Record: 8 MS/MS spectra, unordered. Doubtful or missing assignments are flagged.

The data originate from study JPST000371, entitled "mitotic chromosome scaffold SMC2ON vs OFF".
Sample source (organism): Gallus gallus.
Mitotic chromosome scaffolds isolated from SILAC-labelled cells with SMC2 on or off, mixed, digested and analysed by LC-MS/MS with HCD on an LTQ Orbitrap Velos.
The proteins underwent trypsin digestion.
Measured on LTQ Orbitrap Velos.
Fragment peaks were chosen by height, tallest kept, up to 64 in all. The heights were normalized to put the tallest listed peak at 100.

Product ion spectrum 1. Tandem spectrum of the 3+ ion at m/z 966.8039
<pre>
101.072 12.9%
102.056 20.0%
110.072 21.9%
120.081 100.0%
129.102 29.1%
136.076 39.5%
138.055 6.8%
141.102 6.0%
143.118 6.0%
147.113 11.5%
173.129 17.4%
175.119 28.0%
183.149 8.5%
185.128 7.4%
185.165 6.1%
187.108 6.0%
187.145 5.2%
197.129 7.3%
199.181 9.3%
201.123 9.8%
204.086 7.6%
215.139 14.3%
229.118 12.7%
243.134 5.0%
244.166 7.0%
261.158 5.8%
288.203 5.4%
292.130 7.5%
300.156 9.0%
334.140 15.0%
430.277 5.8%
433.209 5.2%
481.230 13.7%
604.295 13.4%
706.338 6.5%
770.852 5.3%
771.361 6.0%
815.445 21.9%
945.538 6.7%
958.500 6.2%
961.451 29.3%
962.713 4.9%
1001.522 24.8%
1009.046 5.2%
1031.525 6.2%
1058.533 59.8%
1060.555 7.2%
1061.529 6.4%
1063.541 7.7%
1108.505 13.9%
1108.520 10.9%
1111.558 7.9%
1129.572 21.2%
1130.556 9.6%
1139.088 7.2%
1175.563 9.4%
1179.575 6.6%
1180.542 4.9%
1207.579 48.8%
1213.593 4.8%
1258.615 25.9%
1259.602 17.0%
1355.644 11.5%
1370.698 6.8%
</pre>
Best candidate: RGAAGGDFSAAFVFGEVEAGGEGAWAAALR picked at isotope +1
ID confidence: very likely
Alternatives: none found
PTMs: none
Ions assigned:
<pre>
101.072 12.9% [n/a]
102.056 20.0% [immonium E]
110.072 21.9% [n/a]
120.081 100.0% [immonium F]
129.102 29.1% [n/a]
136.076 39.5% [n/a]
138.055 6.8% [n/a]
141.102 6.0% [n/a]
143.118 6.0% [n/a]
147.113 11.5% [n/a]
173.129 17.4% [n/a]
175.119 28.0% [y1]
183.149 8.5% [n/a]
185.128 7.4% [int AL]
185.165 6.1% [n/a]
187.108 6.0% [n/a]
187.145 5.2% [n/a]
197.129 7.3% [n/a]
199.181 9.3% [n/a]
201.123 9.8% [int EV-28]
204.086 7.6% [n/a]
215.139 14.3% [n/a]
229.118 12.7% [int EV]
243.134 5.0% [n/a]
244.166 7.0% [n/a]
261.158 5.8% [n/a]
288.203 5.4% [y2]
292.130 7.5% [n/a]
300.156 9.0% [int VEA]
334.140 15.0% [int FGE]
430.277 5.8% [y4]
433.209 5.2% [int VFGE]
481.230 13.7% [b11^2+]
604.295 13.4% [b13^2+]
706.338 6.5% [b15^2+]
770.852 5.3% [b16^2+]
771.361 6.0% [n/a]
815.445 21.9% [y8]
945.538 6.7% [n/a]
958.500 6.2% [n/a]
961.451 29.3% [b11]
962.713 4.9% [n/a]
1001.522 24.8% [y10]
1009.046 5.2% [n/a]
1031.525 6.2% [n/a]
1058.533 59.8% [y11]
1060.555 7.2% [n/a]
1061.529 6.4% [n/a]
1063.541 7.7% [n/a]
1108.505 13.9% [n/a]
1108.520 10.9% [b12]
1111.558 7.9% [y12-18]
1129.572 21.2% [y12]
1130.556 9.6% [n/a]
1139.088 7.2% [n/a]
1175.563 9.4% [n/a]
1179.575 6.6% [n/a]
1180.542 4.9% [n/a]
1207.579 48.8% [b13]
1213.593 4.8% [n/a]
1258.615 25.9% [y13]
1259.602 17.0% [n/a]
1355.644 11.5% [n/a]
1370.698 6.8% [n/a]
</pre>

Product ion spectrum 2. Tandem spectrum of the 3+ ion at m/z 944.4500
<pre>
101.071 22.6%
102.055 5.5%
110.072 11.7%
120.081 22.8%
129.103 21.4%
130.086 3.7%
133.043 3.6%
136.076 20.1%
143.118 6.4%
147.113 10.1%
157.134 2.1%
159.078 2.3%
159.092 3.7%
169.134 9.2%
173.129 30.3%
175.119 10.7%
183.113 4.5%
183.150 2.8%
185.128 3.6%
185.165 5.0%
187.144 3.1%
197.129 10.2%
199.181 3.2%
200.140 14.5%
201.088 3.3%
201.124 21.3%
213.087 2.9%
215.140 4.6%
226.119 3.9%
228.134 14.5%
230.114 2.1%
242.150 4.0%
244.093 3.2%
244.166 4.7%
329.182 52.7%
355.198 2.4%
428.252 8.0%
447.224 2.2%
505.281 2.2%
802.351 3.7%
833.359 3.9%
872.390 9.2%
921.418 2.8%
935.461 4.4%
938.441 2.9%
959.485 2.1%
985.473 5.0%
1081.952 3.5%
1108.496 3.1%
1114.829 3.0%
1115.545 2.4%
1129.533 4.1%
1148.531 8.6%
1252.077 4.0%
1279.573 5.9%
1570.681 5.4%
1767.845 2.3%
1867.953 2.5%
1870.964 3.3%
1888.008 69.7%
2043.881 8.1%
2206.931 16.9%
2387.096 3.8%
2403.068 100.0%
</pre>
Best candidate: TVQVPVYSEQEYQMYLHDDAWTK picked at isotope +1
ID confidence: very likely
Alternatives: none found
PTMs: none
Protein's organism: Gallus gallus
Ions assigned:
<pre>
101.071 22.6% [immonium Q]
102.055 5.5% [immonium E]
110.072 11.7% [immonium H]
120.081 22.8% [n/a]
129.103 21.4% [y1-18]
130.086 3.7% [y1-17]
133.043 3.6% [n/a]
136.076 20.1% [immonium Y]
143.118 6.4% [n/a]
147.113 10.1% [y1]
157.134 2.1% [n/a]
159.078 2.3% [n/a]
159.092 3.7% [immonium W]
169.134 9.2% [int VP-28]
173.129 30.3% [a2]
175.119 10.7% [n/a]
183.113 4.5% [b2-18]
183.150 2.8% [n/a]
185.128 3.6% [n/a]
185.165 5.0% [n/a]
187.144 3.1% [n/a]
197.129 10.2% [int VP]
199.181 3.2% [n/a]
200.140 14.5% [int VQ-28]
201.088 3.3% [n/a]
201.124 21.3% [b2]
213.087 2.9% [n/a]
215.140 4.6% [n/a]
226.119 3.9% [n/a]
228.134 14.5% [int VQ]
230.114 2.1% [n/a]
242.150 4.0% [n/a]
244.093 3.2% [n/a]
244.166 4.7% [n/a]
329.182 52.7% [b3]
355.198 2.4% [n/a]
428.252 8.0% [b4]
447.224 2.2% [int PVYS]
505.281 2.2% [y4]
802.351 3.7% [n/a]
833.359 3.9% [n/a]
872.390 9.2% [y7]
921.418 2.8% [n/a]
935.461 4.4% [n/a]
938.441 2.9% [p-17^3+]
959.485 2.1% [n/a]
985.473 5.0% [y8]
1081.952 3.5% [n/a]
1108.496 3.1% [n/a]
1114.829 3.0% [n/a]
1115.545 2.4% [n/a]
1129.533 4.1% [n/a]
1148.531 8.6% [y9]
1252.077 4.0% [n/a]
1279.573 5.9% [y10]
1570.681 5.4% [y12]
1767.845 2.3% [n/a]
1867.953 2.5% [n/a]
1870.964 3.3% [n/a]
1888.008 69.7% [n/a]
2043.881 8.1% [y16]
2206.931 16.9% [y17]
2387.096 3.8% [n/a]
2403.068 100.0% [y19]
</pre>

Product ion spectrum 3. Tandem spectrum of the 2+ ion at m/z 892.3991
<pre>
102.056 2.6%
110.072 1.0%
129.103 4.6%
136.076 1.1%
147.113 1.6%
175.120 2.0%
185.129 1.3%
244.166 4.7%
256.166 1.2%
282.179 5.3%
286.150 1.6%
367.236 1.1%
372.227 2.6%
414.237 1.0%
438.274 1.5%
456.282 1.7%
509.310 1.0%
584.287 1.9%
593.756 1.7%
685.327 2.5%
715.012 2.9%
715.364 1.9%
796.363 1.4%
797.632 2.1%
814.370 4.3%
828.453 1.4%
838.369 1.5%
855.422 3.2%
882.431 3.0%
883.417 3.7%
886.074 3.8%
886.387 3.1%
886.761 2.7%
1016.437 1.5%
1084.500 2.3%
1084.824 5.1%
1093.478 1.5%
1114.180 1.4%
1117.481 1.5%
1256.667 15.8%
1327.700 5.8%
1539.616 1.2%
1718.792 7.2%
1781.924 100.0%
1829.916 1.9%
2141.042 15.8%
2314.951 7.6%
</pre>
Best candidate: M(+15.99)FGSHYSDQPELMPK picked at isotope +1
ID confidence: long shot
Alternatives: MFGSHYSDQPELM(+15.99)PK picked at isotope +1 [long shot]
Ions assigned, taking the likeliest candidate:
<pre>
102.056 2.6% [immonium E]
110.072 1.0% [immonium H]
129.103 4.6% [y1-18]
136.076 1.1% [immonium Y]
147.113 1.6% [y1]
175.120 2.0% [n/a]
185.129 1.3% [n/a]
244.166 4.7% [y2]
256.166 1.2% [n/a]
282.179 5.3% [n/a]
286.150 1.6% [n/a]
367.236 1.1% [n/a]
372.227 2.6% [n/a]
414.237 1.0% [n/a]
438.274 1.5% [n/a]
456.282 1.7% [n/a]
509.310 1.0% [n/a]
584.287 1.9% [n/a]
593.756 1.7% [n/a]
685.327 2.5% [n/a]
715.012 2.9% [n/a]
715.364 1.9% [n/a]
796.363 1.4% [n/a]
797.632 2.1% [n/a]
814.370 4.3% [n/a]
828.453 1.4% [n/a]
838.369 1.5% [n/a]
855.422 3.2% [n/a]
882.431 3.0% [n/a]
883.417 3.7% [n/a]
886.074 3.8% [n/a]
886.387 3.1% [n/a]
886.761 2.7% [n/a]
1016.437 1.5% [n/a]
1084.500 2.3% [n/a]
1084.824 5.1% [n/a]
1093.478 1.5% [n/a]
1114.180 1.4% [n/a]
1117.481 1.5% [n/a]
1256.667 15.8% [n/a]
1327.700 5.8% [n/a]
1539.616 1.2% [b13]
1718.792 7.2% [n/a]
1781.924 100.0% [n/a]
1829.916 1.9% [n/a]
2141.042 15.8% [n/a]
2314.951 7.6% [n/a]
</pre>

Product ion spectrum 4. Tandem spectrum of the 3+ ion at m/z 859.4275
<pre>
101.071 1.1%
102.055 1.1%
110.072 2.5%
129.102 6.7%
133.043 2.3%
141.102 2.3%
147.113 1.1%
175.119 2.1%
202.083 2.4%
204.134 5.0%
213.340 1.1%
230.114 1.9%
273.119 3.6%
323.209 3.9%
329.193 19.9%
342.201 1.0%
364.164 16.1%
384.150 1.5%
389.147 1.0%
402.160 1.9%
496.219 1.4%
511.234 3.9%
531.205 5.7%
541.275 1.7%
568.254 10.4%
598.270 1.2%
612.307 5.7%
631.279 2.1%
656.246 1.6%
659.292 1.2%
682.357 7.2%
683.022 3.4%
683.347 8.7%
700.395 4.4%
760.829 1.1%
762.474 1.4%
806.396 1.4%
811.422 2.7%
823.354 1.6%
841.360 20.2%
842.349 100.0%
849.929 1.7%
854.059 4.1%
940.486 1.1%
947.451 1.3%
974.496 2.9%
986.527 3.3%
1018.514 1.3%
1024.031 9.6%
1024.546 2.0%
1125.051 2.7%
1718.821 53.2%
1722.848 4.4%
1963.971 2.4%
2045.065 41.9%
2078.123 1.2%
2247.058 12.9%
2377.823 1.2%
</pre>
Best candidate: SGGAEEPPKPAVKEEEEKAAPDGPR picked at isotope +1
ID confidence: near certain
Alternatives: none found
PTMs: none
Protein's organism: Gallus gallus
Ions assigned:
<pre>
101.071 1.1% [n/a]
102.055 1.1% [immonium E]
110.072 2.5% [n/a]
129.102 6.7% [n/a]
133.043 2.3% [n/a]
141.102 2.3% [n/a]
147.113 1.1% [n/a]
175.119 2.1% [y1]
202.083 2.4% [b3]
204.134 5.0% [n/a]
213.340 1.1% [n/a]
230.114 1.9% [n/a]
273.119 3.6% [b4]
323.209 3.9% [int PPK]
329.193 19.9% [y3]
342.201 1.0% [n/a]
364.164 16.1% [n/a]
384.150 1.5% [b5-18]
389.147 1.0% [n/a]
402.160 1.9% [b5]
496.219 1.4% [n/a]
511.234 3.9% [n/a]
531.205 5.7% [b6]
541.275 1.7% [y5]
568.254 10.4% [n/a]
598.270 1.2% [n/a]
612.307 5.7% [y6]
631.279 2.1% [n/a]
656.246 1.6% [n/a]
659.292 1.2% [n/a]
682.357 7.2% [n/a]
683.022 3.4% [n/a]
683.347 8.7% [y7]
700.395 4.4% [n/a]
760.829 1.1% [n/a]
762.474 1.4% [n/a]
806.396 1.4% [n/a]
811.422 2.7% [n/a]
823.354 1.6% [n/a]
841.360 20.2% [n/a]
842.349 100.0% [n/a]
849.929 1.7% [n/a]
854.059 4.1% [n/a]
940.486 1.1% [y9]
947.451 1.3% [n/a]
974.496 2.9% [y18^2+]
986.527 3.3% [n/a]
1018.514 1.3% [n/a]
1024.031 9.6% [n/a]
1024.546 2.0% [n/a]
1125.051 2.7% [n/a]
1718.821 53.2% [n/a]
1722.848 4.4% [y16]
1963.971 2.4% [b19]
2045.065 41.9% [y19]
2078.123 1.2% [n/a]
2247.058 12.9% [b22]
2377.823 1.2% [n/a]
</pre>

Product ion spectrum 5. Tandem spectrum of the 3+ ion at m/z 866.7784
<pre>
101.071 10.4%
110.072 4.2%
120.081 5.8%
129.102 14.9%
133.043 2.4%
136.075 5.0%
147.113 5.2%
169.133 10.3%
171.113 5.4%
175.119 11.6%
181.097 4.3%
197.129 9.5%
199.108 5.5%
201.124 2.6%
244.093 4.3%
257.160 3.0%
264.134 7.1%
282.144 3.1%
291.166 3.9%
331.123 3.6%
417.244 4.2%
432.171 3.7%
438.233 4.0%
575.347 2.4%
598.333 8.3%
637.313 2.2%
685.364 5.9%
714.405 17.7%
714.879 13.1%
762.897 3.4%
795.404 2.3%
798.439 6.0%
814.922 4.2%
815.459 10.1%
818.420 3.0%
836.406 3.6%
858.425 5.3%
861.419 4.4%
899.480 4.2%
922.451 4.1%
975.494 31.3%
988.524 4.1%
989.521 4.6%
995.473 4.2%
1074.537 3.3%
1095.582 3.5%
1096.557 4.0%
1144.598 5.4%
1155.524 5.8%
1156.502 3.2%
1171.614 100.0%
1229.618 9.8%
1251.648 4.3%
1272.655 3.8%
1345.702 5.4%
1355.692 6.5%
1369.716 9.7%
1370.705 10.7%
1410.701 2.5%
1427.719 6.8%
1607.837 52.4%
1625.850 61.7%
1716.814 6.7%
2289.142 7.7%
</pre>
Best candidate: (+57.02)-AKQNVSLTSQDPTPVC(+57.02)TPTVLER
ID confidence: toss-up
Alternatives: AK(+57.02)QNVSLTSQDPTPVC(+57.02)TPTVLER [long shot]
Ions assigned, taking the likeliest candidate:
<pre>
101.071 10.4% [a1]
110.072 4.2% [n/a]
120.081 5.8% [b2-18^2+]
129.102 14.9% [n/a]
133.043 2.4% [immonium C(cam)]
136.075 5.0% [n/a]
147.113 5.2% [n/a]
169.133 10.3% [int PV-28]
171.113 5.4% [int PT-28]
175.119 11.6% [y1]
181.097 4.3% [int PT-18]
197.129 9.5% [int PV]
199.108 5.5% [int PT]
201.124 2.6% [int SL]
244.093 4.3% [int QD]
257.160 3.0% [b2]
264.134 7.1% [n/a]
282.144 3.1% [n/a]
291.166 3.9% [n/a]
331.123 3.6% [int SQD]
417.244 4.2% [y3]
432.171 3.7% [int TSQD]
438.233 4.0% [n/a]
575.347 2.4% [n/a]
598.333 8.3% [b5]
637.313 2.2% [n/a]
685.364 5.9% [b6]
714.405 17.7% [y6]
714.879 13.1% [n/a]
762.897 3.4% [b14^2+]
795.404 2.3% [n/a]
798.439 6.0% [b7]
814.922 4.2% [n/a]
815.459 10.1% [y7]
818.420 3.0% [n/a]
836.406 3.6% [n/a]
858.425 5.3% [n/a]
861.419 4.4% [n/a]
899.480 4.2% [b8]
922.451 4.1% [n/a]
975.494 31.3% [y8]
988.524 4.1% [n/a]
989.521 4.6% [n/a]
995.473 4.2% [n/a]
1074.537 3.3% [n/a]
1095.582 3.5% [n/a]
1096.557 4.0% [b10-18]
1144.598 5.4% [n/a]
1155.524 5.8% [n/a]
1156.502 3.2% [n/a]
1171.614 100.0% [y10]
1229.618 9.8% [b11]
1251.648 4.3% [n/a]
1272.655 3.8% [y11]
1345.702 5.4% [n/a]
1355.692 6.5% [n/a]
1369.716 9.7% [y12]
1370.705 10.7% [n/a]
1410.701 2.5% [b13-17]
1427.719 6.8% [b13]
1607.837 52.4% [n/a]
1625.850 61.7% [n/a]
1716.814 6.7% [n/a]
2289.142 7.7% [n/a]
</pre>

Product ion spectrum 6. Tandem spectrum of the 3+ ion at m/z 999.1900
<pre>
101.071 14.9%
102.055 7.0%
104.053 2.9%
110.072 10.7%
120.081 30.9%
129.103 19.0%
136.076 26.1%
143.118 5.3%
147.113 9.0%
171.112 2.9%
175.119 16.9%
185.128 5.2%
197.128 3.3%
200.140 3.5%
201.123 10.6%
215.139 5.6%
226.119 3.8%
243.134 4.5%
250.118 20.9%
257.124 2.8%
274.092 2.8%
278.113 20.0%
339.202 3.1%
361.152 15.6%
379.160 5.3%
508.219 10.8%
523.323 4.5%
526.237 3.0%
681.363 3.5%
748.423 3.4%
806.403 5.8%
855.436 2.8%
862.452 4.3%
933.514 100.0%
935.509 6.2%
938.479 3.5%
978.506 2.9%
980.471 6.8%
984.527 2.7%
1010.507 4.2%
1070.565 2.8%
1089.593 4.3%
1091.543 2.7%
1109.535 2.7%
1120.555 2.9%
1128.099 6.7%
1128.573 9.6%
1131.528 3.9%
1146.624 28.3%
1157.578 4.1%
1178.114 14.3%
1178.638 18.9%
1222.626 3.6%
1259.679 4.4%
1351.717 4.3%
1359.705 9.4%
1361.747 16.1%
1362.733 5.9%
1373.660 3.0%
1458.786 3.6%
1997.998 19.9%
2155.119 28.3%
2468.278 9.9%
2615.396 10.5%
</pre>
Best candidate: NYTFLTVFGN(+0.98)LHQAQLGGVPGTYQLVR picked at isotope +1
ID confidence: toss-up
Alternatives: NYTFLTVFGNLHQAQLGGVPGTYQLVR picked at isotope +2 [long shot]
Ions assigned, taking the likeliest candidate:
<pre>
101.071 14.9% [immonium Q]
102.055 7.0% [n/a]
104.053 2.9% [n/a]
110.072 10.7% [immonium H]
120.081 30.9% [immonium F]
129.103 19.0% [n/a]
136.076 26.1% [immonium Y]
143.118 5.3% [int LG-28]
147.113 9.0% [n/a]
171.112 2.9% [int LG]
175.119 16.9% [y1]
185.128 5.2% [n/a]
197.128 3.3% [int VP]
200.140 3.5% [n/a]
201.123 10.6% [int TV]
215.139 5.6% [int LT]
226.119 3.8% [n/a]
243.134 4.5% [n/a]
250.118 20.9% [a2]
257.124 2.8% [n/a]
274.092 2.8% [n/a]
278.113 20.0% [b2]
339.202 3.1% [n/a]
361.152 15.6% [b3-18]
379.160 5.3% [b3]
508.219 10.8% [b4-18]
523.323 4.5% [n/a]
526.237 3.0% [b4]
681.363 3.5% [n/a]
748.423 3.4% [n/a]
806.403 5.8% [n/a]
855.436 2.8% [n/a]
862.452 4.3% [y16^2+]
933.514 100.0% [y8]
935.509 6.2% [n/a]
938.479 3.5% [n/a]
978.506 2.9% [n/a]
980.471 6.8% [n/a]
984.527 2.7% [n/a]
1010.507 4.2% [n/a]
1070.565 2.8% [n/a]
1089.593 4.3% [y10]
1091.543 2.7% [n/a]
1109.535 2.7% [n/a]
1120.555 2.9% [n/a]
1128.099 6.7% [y21^2+]
1128.573 9.6% [n/a]
1131.528 3.9% [n/a]
1146.624 28.3% [y11]
1157.578 4.1% [n/a]
1178.114 14.3% [n/a]
1178.638 18.9% [y22^2+]
1222.626 3.6% [n/a]
1259.679 4.4% [n/a]
1351.717 4.3% [n/a]
1359.705 9.4% [n/a]
1361.747 16.1% [n/a]
1362.733 5.9% [n/a]
1373.660 3.0% [n/a]
1458.786 3.6% [y14]
1997.998 19.9% [n/a]
2155.119 28.3% [n/a]
2468.278 9.9% [n/a]
2615.396 10.5% [n/a]
</pre>

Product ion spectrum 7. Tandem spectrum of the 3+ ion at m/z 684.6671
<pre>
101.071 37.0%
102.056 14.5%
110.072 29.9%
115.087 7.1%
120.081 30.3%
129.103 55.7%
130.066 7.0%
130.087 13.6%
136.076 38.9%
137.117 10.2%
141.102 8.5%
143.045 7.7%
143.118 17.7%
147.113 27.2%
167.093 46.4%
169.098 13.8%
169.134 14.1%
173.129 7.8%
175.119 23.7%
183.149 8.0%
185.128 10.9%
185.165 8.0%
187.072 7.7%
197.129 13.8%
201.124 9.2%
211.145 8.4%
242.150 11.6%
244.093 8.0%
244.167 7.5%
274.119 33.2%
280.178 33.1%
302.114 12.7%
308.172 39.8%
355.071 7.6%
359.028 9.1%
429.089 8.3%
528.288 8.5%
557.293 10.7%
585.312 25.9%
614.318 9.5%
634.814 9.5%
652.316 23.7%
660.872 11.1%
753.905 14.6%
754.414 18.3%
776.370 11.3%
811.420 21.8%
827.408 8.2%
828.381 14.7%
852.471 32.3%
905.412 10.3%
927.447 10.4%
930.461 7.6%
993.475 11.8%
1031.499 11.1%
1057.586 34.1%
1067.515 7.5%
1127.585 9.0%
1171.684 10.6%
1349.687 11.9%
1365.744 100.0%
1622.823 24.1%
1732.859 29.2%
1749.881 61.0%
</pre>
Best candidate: DWQDC(+57.02)QRPLPAVGPAGQR picked at isotope +1
ID confidence: very likely
Alternatives: none found
PTMs: carbamidomethylation on C5
Protein's organism: Gallus gallus
Ions assigned:
<pre>
101.071 37.0% [immonium Q]
102.056 14.5% [n/a]
110.072 29.9% [n/a]
115.087 7.1% [n/a]
120.081 30.3% [n/a]
129.103 55.7% [n/a]
130.066 7.0% [n/a]
130.087 13.6% [n/a]
136.076 38.9% [n/a]
137.117 10.2% [n/a]
141.102 8.5% [n/a]
143.045 7.7% [n/a]
143.118 17.7% [n/a]
147.113 27.2% [n/a]
167.093 46.4% [n/a]
169.098 13.8% [n/a]
169.134 14.1% [n/a]
173.129 7.8% [n/a]
175.119 23.7% [y1]
183.149 8.0% [n/a]
185.128 10.9% [n/a]
185.165 8.0% [n/a]
187.072 7.7% [n/a]
197.129 13.8% [n/a]
201.124 9.2% [n/a]
211.145 8.4% [n/a]
242.150 11.6% [n/a]
244.093 8.0% [n/a]
244.167 7.5% [n/a]
274.119 33.2% [a2]
280.178 33.1% [n/a]
302.114 12.7% [b2]
308.172 39.8% [n/a]
355.071 7.6% [n/a]
359.028 9.1% [n/a]
429.089 8.3% [n/a]
528.288 8.5% [y5]
557.293 10.7% [n/a]
585.312 25.9% [y6]
614.318 9.5% [n/a]
634.814 9.5% [n/a]
652.316 23.7% [n/a]
660.872 11.1% [n/a]
753.905 14.6% [y14^2+]
754.414 18.3% [n/a]
776.370 11.3% [n/a]
811.420 21.8% [y15^2+]
827.408 8.2% [n/a]
828.381 14.7% [n/a]
852.471 32.3% [y9]
905.412 10.3% [n/a]
927.447 10.4% [n/a]
930.461 7.6% [n/a]
993.475 11.8% [n/a]
1031.499 11.1% [n/a]
1057.586 34.1% [n/a]
1067.515 7.5% [n/a]
1127.585 9.0% [n/a]
1171.684 10.6% [n/a]
1349.687 11.9% [n/a]
1365.744 100.0% [n/a]
1622.823 24.1% [n/a]
1732.859 29.2% [y16-17]
1749.881 61.0% [y16]
</pre>

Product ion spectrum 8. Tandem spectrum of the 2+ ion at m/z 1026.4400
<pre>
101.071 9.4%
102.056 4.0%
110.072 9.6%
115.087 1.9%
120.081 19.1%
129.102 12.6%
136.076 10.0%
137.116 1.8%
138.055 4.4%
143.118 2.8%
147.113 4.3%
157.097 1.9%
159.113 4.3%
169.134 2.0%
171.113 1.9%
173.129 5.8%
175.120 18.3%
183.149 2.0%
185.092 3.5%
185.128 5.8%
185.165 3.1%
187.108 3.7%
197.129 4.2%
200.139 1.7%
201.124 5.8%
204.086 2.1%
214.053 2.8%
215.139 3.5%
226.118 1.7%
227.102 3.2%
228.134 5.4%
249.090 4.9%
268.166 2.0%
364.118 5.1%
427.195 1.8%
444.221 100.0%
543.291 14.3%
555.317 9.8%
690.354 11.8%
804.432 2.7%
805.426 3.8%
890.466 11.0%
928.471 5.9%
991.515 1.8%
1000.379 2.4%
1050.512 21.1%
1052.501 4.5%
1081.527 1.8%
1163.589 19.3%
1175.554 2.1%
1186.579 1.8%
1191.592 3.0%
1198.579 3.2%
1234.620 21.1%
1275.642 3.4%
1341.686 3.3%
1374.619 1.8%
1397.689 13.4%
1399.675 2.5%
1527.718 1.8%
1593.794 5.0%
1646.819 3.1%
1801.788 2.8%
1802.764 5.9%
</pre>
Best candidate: TM(+15.99)DC(+57.02)EYALC(+57.02)SLFVPGDR picked at isotope +2
ID confidence: near certain
Alternatives: none found
PTMs: oxidation on M2, carbamidomethylation on C4 and carbamidomethylation on C9
Ions assigned:
<pre>
101.071 9.4% [n/a]
102.056 4.0% [immonium E]
110.072 9.6% [n/a]
115.087 1.9% [n/a]
120.081 19.1% [immonium F]
129.102 12.6% [n/a]
136.076 10.0% [immonium Y]
137.116 1.8% [n/a]
138.055 4.4% [n/a]
143.118 2.8% [n/a]
147.113 4.3% [n/a]
157.097 1.9% [n/a]
159.113 4.3% [n/a]
169.134 2.0% [int VP-28]
171.113 1.9% [n/a]
173.129 5.8% [int SL-28]
175.120 18.3% [y1]
183.149 2.0% [n/a]
185.092 3.5% [b2-64]
185.128 5.8% [int AL]
185.165 3.1% [n/a]
187.108 3.7% [n/a]
197.129 4.2% [int VP]
200.139 1.7% [n/a]
201.124 5.8% [int SL]
204.086 2.1% [n/a]
214.053 2.8% [n/a]
215.139 3.5% [n/a]
226.118 1.7% [n/a]
227.102 3.2% [n/a]
228.134 5.4% [n/a]
249.090 4.9% [b2]
268.166 2.0% [n/a]
364.118 5.1% [b3]
427.195 1.8% [y4-17]
444.221 100.0% [y4]
543.291 14.3% [y5]
555.317 9.8% [n/a]
690.354 11.8% [y6]
804.432 2.7% [n/a]
805.426 3.8% [n/a]
890.466 11.0% [y8]
928.471 5.9% [n/a]
991.515 1.8% [n/a]
1000.379 2.4% [b8]
1050.512 21.1% [y9]
1052.501 4.5% [n/a]
1081.527 1.8% [n/a]
1163.589 19.3% [y10]
1175.554 2.1% [n/a]
1186.579 1.8% [n/a]
1191.592 3.0% [n/a]
1198.579 3.2% [n/a]
1234.620 21.1% [y11]
1275.642 3.4% [n/a]
1341.686 3.3% [n/a]
1374.619 1.8% [n/a]
1397.689 13.4% [y12]
1399.675 2.5% [n/a]
1527.718 1.8% [n/a]
1593.794 5.0% [n/a]
1646.819 3.1% [n/a]
1801.788 2.8% [y15]
1802.764 5.9% [n/a]
</pre>